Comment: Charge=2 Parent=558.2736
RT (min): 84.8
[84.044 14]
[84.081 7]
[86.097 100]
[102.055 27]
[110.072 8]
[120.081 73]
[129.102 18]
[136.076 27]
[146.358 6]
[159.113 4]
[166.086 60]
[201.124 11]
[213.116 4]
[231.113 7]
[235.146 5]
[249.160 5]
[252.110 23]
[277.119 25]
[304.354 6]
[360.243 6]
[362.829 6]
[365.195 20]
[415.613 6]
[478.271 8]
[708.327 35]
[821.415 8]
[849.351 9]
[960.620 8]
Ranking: {"NHILDDIEF": "high"}
PTMs: none; Monoisotopic mass: 1114.5295 Da; Error: +2.8 ppm; From protein: Epidermal growth factor receptor kinase substrate 8 (EPS8, Q12929); Location: 274-282; Order taken from the database: N1-H2
Fragment assignments: 84.044: imm E-H2O | 86.097: imm L/I | 102.055: imm E | 110.072: imm H | 120.081: imm F | 166.086: y1 | 252.110: b2 | 277.119: y2-H2O | 365.195: b3 | 478.271: b4 | 708.327: b6 | 821.415: b7

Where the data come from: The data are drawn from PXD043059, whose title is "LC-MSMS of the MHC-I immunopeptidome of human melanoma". The sample under study is from Homo sapiens. Recorded for this sample: extract: MHC class I immunoprecipitated peptides. The peptides under study were measured in the absence of a protease digestion step. Note that the instrument was orbitrap.